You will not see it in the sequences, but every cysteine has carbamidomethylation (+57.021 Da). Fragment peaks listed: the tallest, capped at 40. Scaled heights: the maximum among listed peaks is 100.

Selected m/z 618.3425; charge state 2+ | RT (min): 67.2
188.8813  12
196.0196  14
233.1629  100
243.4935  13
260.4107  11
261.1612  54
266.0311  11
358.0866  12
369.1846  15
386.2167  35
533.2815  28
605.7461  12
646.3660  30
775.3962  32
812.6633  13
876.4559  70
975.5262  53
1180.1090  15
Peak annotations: a2+ = 233.16, b2+ = 261.16, y4-NH3+ = 369.18, y4+ = 386.22, y5+ = 533.28, y6+ = 646.37, y8+ = 876.46, y9+ = 975.53
Best match: FIVTEIFPGGR
Conf.: very strong, 99%
Matched intensity: 73%; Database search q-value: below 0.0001; Order not fixed by the main ion series: F1-I2, T4-E5, P8-R11

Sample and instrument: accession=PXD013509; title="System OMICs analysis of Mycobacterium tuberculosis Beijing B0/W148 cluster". In terms of species, the sample is from Mycobacterium tuberculosis. Cells grown statically in Middlebrook 7H9 with OADC, bead-beating lysis, SDS/DTT, 1D SDS-PAGE, in-gel trypsin digestion (fractionated or total load), C18 cleanup; nano-LC C18 with Q Exactive HF, data-dependent top-25 HCD. Sample details: material: cells; medium: Middlebrook 7H9 with OADC; extract: whole-cell lysate, in-gel trypsin digest. Cleavage enzyme: trypsin.